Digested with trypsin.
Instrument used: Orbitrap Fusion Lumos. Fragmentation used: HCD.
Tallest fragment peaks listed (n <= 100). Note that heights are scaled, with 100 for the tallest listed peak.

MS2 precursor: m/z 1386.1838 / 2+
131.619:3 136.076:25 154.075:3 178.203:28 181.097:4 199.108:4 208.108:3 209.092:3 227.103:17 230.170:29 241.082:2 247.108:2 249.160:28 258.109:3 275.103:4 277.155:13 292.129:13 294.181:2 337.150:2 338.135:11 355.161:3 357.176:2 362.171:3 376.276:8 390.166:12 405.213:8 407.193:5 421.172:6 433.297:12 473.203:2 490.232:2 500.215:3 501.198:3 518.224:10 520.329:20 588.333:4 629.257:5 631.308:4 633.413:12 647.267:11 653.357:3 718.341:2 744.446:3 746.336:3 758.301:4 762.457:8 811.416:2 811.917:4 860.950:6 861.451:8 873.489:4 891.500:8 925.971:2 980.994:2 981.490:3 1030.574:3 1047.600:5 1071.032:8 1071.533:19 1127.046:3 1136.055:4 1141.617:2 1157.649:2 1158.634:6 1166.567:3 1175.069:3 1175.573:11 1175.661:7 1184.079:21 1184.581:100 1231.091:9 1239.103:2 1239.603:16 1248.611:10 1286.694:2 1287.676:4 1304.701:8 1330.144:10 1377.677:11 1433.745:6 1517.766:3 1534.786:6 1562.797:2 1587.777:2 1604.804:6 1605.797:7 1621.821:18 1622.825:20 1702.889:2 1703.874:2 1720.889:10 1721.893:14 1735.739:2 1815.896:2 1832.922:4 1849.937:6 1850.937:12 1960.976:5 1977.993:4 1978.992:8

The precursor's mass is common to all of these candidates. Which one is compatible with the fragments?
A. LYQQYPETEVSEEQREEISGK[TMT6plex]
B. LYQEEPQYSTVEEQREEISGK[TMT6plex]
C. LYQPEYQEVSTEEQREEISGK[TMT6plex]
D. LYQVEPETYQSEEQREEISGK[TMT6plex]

Final answer: C, LYQPEYQEVSTEEQREEISGK[TMT6plex]. b and y ions matched in the spectrum: 15 for A, 15 for B, 22 for C and 13 for D.

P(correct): 99%
Labelled peaks: 136.076 = immonium Y; 199.108 = int(PE-CO); 209.092 = int(PE-H2O); 227.103 = int(PE); 230.170 = intact tag; 249.160 = a2; 258.109 = int(QE); 277.155 = b2; 292.129 = int(YQ); 337.150 = int(QPE-H2O); 355.161 = int(QPE); 357.176 = int(QEV); 376.276 = y1; 390.166 = int(PEY); 405.213 = b3; 421.172 = int(EYQ); 433.297 = y2; 518.224 = int(YQPE); 520.329 = y3; 631.308 = b5; 633.413 = y4; 647.267 = int(PEYQE); 744.446 = y5-H2O; 746.336 = int(PEYQEV); 762.457 = y5; 811.416 = y12^2+; 811.917 = y12^2+ M+1; 860.950 = y13^2+; 861.451 = y13^2+ M+1; 873.489 = y6-H2O; 891.500 = y6; 980.994 = y15-NH3^2+; 981.490 = y15-NH3^2+ M+1; 1030.574 = y7-NH3; 1047.600 = y7; 1071.032 = y16^2+; 1071.533 = y16^2+ M+1; 1127.046 = y17-NH3^2+; 1157.649 = y8-H2O; 1158.634 = y8-NH3; 1175.069 = y18-H2O^2+; 1175.573 = y18-NH3^2+; 1175.661 = y8; 1184.079 = y18^2+; 1239.103 = y19-H2O^2+; 1239.603 = y19-NH3^2+; 1286.694 = y9-H2O; 1287.676 = y9-NH3; 1304.701 = y9; 1377.677 = p-NH3^2+; 1433.745 = y10; 1517.766 = y11-NH3; 1534.786 = y11; 1604.804 = y12-NH3; 1605.797 = y12-NH3 M+1; 1621.821 = y12; 1622.825 = y12 M+1; 1702.889 = y13-H2O; 1703.874 = y13-NH3; 1720.889 = y13; 1721.893 = y13 M+1; 1832.922 = y14-NH3; 1849.937 = y14; 1850.937 = y14 M+1; 1960.976 = y15-NH3; 1977.993 = y15; 1978.992 = y15 M+1